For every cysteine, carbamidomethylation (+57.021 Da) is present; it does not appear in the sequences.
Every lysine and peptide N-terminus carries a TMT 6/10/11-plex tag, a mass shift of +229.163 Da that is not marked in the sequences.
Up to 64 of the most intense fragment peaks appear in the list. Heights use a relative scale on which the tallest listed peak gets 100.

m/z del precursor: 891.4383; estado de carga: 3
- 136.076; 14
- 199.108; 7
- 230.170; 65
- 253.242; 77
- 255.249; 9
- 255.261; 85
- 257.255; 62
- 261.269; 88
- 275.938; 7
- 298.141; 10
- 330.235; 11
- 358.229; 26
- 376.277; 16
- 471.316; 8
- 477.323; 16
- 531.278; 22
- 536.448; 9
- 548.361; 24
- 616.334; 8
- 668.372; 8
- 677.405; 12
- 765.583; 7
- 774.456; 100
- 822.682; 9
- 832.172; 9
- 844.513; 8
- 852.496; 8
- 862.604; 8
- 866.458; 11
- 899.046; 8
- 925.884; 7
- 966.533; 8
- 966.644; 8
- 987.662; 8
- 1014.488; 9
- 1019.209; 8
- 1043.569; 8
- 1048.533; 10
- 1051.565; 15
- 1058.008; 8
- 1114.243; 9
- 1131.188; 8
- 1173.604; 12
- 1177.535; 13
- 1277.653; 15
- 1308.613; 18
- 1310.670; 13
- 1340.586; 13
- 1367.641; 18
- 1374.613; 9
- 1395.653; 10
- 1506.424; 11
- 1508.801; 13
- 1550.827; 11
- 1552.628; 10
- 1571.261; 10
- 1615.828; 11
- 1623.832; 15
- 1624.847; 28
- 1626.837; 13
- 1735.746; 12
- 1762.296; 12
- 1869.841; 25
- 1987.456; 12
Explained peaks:
y1 +K	376.277
y2 +T	477.323
y3 +A	548.361
y4 +E	677.405
y5 +P	774.456
y8 +GGY	1051.565
y10 +PE	1277.653
y16 2+	1014.488
b2 +WD	531.278
b8	1308.613
b9 +S	1395.653
b7-NH3	1177.535
internal PEA	298.141
imm Y	136.076
cleaved tag	230.170
Best hit: WDNRTEYNSPEGGYPEATK
P(correct): 0.99
Modified residues: only the fixed ones | Molecular formula: C112[13C]8H176N28[15N]2O39 | Error: +0.4 ppm | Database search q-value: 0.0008

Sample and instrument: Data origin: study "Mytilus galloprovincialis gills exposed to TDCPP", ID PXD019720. Sample organism: Mytilus galloprovincialis. The sample: run type: fraction series; material: gills; mixed conditions: control, solvent control (acetone) and TDCPP 10 µg/L at 7 and 28 days; extract: high pH reversed-phase peptide fraction; fraction: fraction 3. The peptides come from proteins digested with trypsin. Mass spectrometer: LTQ Orbitrap Elite.